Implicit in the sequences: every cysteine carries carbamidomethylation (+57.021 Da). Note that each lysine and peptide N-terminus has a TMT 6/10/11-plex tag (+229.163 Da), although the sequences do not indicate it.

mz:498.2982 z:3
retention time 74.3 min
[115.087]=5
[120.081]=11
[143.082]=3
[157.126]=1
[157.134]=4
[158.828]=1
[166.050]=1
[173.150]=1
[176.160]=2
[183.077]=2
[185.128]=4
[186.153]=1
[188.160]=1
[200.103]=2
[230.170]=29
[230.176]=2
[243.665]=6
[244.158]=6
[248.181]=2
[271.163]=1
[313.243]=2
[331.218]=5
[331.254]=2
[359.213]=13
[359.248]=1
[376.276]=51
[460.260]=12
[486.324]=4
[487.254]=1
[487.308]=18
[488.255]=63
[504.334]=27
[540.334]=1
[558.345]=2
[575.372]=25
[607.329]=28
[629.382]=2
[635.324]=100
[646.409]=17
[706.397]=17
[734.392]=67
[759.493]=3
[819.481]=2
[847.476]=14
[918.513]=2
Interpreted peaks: 376.276 is y1 +K; 504.334 is y2 +Q; 575.372 is y3 +A; 646.409 is y4 +A; 759.493 is y5 +L; 359.213 is b1 +E; 488.255 is b2 +E; 635.324 is b3 +F; 734.392 is b4 +V; 847.476 is b5 +L; 918.513 is b6 +A; 359.248 is y1-NH3; 486.324 is y2-H2O; 487.308 is y2-NH3; 244.158 is y2-NH3 2+; 558.345 is y3-NH3; 629.382 is y4-NH3; 331.218 is a1; 460.260 is a2; 607.329 is a3; 706.397 is a4; 819.481 is a5; 115.087 is int(AA-CO); 143.082 is int(AA); 157.134 is int(LA-CO); 185.128 is int(LA); 200.103 is int(AQ); 120.081 is immonium F; 230.170 is intact tag
Top candidate: EEFVLAAQK
Est. probability: 99%
Calculated monoisotopic mass: 1491.8703 Da
Mass error: +1.7 ppm
Intensity explained: 95%
Bond coverage: 8 of 8
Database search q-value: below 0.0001
Measured neutral mass: 1491.873 Da

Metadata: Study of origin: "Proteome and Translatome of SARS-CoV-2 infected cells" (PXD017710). The sample analysed here came from Homo sapiens. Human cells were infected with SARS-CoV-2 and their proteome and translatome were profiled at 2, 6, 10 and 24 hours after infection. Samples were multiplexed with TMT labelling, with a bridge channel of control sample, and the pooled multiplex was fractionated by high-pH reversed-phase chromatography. The sample: run type: fraction series; material: cells; fraction: 4. The digestion used trypsin. MS2 spectra: HCD, acquired on Q Exactive HF.